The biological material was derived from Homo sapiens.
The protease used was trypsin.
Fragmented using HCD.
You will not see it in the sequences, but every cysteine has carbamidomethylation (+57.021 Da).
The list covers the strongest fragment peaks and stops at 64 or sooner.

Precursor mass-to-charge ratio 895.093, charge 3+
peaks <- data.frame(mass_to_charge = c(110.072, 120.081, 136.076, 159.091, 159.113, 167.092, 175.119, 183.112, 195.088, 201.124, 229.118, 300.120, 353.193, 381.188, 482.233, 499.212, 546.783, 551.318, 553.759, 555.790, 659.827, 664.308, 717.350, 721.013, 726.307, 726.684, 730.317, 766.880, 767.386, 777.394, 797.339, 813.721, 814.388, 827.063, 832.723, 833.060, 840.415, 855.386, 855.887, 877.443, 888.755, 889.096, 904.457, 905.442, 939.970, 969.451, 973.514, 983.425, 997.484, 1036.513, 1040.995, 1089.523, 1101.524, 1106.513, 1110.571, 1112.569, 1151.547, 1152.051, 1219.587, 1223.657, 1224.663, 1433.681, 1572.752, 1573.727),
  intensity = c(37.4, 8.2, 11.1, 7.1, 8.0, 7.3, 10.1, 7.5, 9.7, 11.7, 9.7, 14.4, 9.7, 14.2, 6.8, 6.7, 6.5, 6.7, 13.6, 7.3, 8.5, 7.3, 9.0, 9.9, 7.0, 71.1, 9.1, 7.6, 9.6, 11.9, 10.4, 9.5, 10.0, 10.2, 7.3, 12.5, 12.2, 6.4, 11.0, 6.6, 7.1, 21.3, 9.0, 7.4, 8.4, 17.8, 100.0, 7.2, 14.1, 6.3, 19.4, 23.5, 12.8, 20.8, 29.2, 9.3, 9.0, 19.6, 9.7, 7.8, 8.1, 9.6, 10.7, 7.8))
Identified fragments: 175.119 y1 +R | 664.308 y4 +YYY | 777.394 y5 +I | 973.514 y7 +PV | 1110.571 y8 +H | 555.790 y8²⁺ | 1223.657 y9 +L | 1036.513 y16²⁺ | 1151.547 y18²⁺ +TE | 813.721 y19³⁺ +H | 381.188 b4 | 482.233 b5 +T | 726.307 b7 +ED | 797.339 b8 +A | 983.425 b9 +W | 730.317 b13²⁺ | 855.386 b15²⁺ +LH | 159.113 a2 | 353.193 a4 | 888.755 p-H2O³⁺ | 889.096 p-NH3³⁺ | 167.092 internal-GH-CO | 195.088 internal-GH | 110.072 immonium H | 120.081 immonium F | 136.076 immonium Y | 159.091 immonium W | 855.887 b15²⁺ 13C | 1152.051 y18²⁺ 13C | 1224.663 y9 13C
Suggested sequence: SVGHTEDAWQSNFLHPVIYYYR picked at isotope +1 (45%); alternatively SVGHTEDAWQSN(deam)FLHPVIYYYR (30%); alternatively SVGHTEDAWQ(deam)SNFLHPVIYYYR (15%)
From protein: FAD-dependent oxidoreductase domain-containing protein 2 (FOXRED2, Q8IWF2)
Protein positions: 516-537